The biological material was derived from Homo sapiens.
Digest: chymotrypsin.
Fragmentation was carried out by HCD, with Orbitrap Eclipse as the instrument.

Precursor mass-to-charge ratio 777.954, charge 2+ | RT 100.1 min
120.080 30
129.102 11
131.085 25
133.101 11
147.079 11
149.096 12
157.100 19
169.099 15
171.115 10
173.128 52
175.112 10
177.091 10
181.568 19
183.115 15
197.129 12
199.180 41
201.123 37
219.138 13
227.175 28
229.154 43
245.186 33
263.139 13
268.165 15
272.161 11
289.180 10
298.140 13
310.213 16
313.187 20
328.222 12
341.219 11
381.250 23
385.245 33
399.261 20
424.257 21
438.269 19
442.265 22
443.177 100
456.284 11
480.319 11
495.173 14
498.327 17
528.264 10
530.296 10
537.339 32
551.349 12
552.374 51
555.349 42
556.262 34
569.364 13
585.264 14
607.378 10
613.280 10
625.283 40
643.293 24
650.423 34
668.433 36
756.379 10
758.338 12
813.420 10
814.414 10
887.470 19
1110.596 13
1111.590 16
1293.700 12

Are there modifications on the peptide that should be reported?
None.

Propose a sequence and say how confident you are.
ILTAVGLPTEDISLL [99%]

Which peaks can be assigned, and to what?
{"y2 +LL": 245.19, "y8": 887.47, "b2 +IL": 227.18, "b3 +T": 328.22, "b4 +A": 399.26, "b5 +V": 498.33, "b6 +G": 555.35, "b7 +L": 668.43, "b11": 1110.60, "b3-H2O": 310.21, "b4-H2O": 381.25, "b5-H2O": 480.32, "b6-H2O": 537.34, "b7-H2O": 650.42, "a2": 199.18, "int GLP": 268.17, "int TAV": 272.16, "int AVGL": 341.22, "int LTAV": 385.25, "int PTED": 443.18, "int PTEDI": 556.26, "int PTEDIS": 643.29, "b11 13C": 1111.59}